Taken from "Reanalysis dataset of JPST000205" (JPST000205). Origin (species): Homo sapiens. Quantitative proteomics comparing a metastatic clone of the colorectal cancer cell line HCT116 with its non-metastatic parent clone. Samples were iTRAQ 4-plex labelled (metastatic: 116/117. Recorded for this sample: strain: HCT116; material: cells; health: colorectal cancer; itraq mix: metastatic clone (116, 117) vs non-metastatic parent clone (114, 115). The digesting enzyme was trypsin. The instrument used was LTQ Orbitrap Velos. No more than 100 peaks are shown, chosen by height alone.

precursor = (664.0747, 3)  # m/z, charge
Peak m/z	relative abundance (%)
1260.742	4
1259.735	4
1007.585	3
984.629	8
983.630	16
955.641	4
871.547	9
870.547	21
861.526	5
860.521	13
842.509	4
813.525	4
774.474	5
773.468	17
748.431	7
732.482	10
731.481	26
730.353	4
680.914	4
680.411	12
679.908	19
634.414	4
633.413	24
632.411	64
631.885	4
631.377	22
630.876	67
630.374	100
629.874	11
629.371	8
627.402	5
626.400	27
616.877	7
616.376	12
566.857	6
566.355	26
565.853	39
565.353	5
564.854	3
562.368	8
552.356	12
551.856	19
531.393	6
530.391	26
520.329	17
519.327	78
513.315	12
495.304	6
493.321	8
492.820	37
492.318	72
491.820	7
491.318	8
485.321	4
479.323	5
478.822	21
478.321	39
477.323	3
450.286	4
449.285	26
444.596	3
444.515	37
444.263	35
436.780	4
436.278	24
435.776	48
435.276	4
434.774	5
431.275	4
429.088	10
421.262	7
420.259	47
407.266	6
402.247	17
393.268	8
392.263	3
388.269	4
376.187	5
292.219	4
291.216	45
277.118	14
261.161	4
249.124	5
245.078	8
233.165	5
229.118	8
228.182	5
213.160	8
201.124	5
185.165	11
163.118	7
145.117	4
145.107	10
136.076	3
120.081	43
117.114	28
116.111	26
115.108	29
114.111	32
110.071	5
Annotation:
  630.374 b_8(2+)
  519.327 y_3
  492.318 b_6(2+)
  630.876 b_8(2+) 13C
  632.411 y_4
  435.776 b_5(2+)
  420.259 y_2
  291.216 y_1
  120.081 imm(F)
  565.853 b_7(2+)
  492.820 b_6(2+) 13C
  114.111 tag reporter
  115.108 tag reporter
  117.114 tag reporter
  566.355 b_7(2+) 13C
  116.111 tag reporter
  530.391 b_2
  731.481 y_5
  436.278 b_5(2+) 13C
  633.413 y_4 13C
  631.377 b_8(2+) 13C2
  870.547 b_5
  679.908 b_9(2+)
  520.329 y_3 13C
  402.247 y_2-H2O
  983.630 b_6
  277.118 FE internal
  860.521 y_6
  680.411 b_9(2+) 13C
  185.165 VL-CO internal
  145.107 tag ion
  732.482 y_5 13C
  871.547 b_5 13C
  213.160 VL internal
  229.118 EV internal
  984.629 b_6 13C
  493.321 b_6(2+) 13C2
  421.262 y_2 13C
  566.857 b_7(2+) 13C2
  407.266 b_4(2+)
  531.393 b_2 13C
  249.124 FE-CO internal
  201.124 EV-CO internal
  233.165 LF-CO internal
  861.526 y_6 13C
  376.187 FEV internal
  292.219 y_1 13C
  680.914 b_9(2+) 13C2
  955.641 a_6
  813.525 b_4
  634.414 y_4 13C2
  1260.742 b_8 13C
  631.885 b_8(2+) 13C3
  842.509 y_6-H2O
  436.780 b_5(2+) 13C2
  730.353 PWGLFE internal
  261.161 LF internal
  1259.735 b_8
  1007.585 y_7
Ranked matches:
#1 [iTRAQ4plex]-LK[iTRAQ4plex]PWGLFEVLVEK[iTRAQ4plex] (high, 99%)
Modifications: an iTRAQ 4-plex tag on the N-terminus, an iTRAQ 4-plex tag on K2 and an iTRAQ 4-plex tag on K13
Explained intensity: 74%
Species: Homo sapiens
Observed mass: 1989.202 Da